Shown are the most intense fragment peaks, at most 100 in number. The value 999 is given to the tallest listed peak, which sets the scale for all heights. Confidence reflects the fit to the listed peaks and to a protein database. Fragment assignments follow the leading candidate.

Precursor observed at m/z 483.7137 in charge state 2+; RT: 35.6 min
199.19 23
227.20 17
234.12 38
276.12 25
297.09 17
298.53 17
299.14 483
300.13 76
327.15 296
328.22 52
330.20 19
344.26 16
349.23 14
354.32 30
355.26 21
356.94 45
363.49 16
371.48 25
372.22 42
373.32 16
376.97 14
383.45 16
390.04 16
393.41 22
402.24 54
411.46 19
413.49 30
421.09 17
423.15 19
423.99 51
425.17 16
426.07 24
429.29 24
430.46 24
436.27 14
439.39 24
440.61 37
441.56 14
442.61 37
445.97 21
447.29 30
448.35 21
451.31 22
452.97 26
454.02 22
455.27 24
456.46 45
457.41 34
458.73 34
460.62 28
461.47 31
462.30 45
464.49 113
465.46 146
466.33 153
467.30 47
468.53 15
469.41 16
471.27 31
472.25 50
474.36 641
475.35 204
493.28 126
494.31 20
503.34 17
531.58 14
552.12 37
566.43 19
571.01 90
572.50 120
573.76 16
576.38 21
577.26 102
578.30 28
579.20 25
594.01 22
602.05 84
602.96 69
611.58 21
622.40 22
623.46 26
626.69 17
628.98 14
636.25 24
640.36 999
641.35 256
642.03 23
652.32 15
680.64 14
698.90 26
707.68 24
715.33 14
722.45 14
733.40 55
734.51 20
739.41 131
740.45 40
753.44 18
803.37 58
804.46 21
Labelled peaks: y2 +SK 234.12; y5 +GSD 493.28; y6 +F 640.36; y7 +Y 803.37; b2 +YY 327.15; b3 +F 474.36; b6 +GSD 733.40; y6-18 622.40; a2 299.14; b3 iso1 475.35; y5 iso1 494.31; y6 iso1 641.35; b6 iso1 734.51; y7 iso1 804.46
Ranking: {"YYFGSDSK": "99%"}
Modifications: none; Calculated mass: 965.4131 Da; Explained intensity: 52%; Cleavages seen: 4 of 7; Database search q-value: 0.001; Order taken from the database: G4-D6, S7-K8

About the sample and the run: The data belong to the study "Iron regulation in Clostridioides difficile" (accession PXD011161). Sample from Clostridioides difficile 050-P50-2011. Experimental condition: material: cells (cytoplasmic proteome); genotype: wild type; treatment: high iron; dose: 15 µM iron; time: exponential growth phase; medium: Clostridium difficile minimal medium (CDMM). The protein sample was treated with trypsin for digestion. The mass spectrometer used was LTQ Orbitrap Elite, with CID as the fragmentation method. Low-resolution MS/MS; allow 0.5 m/z on fragment masses.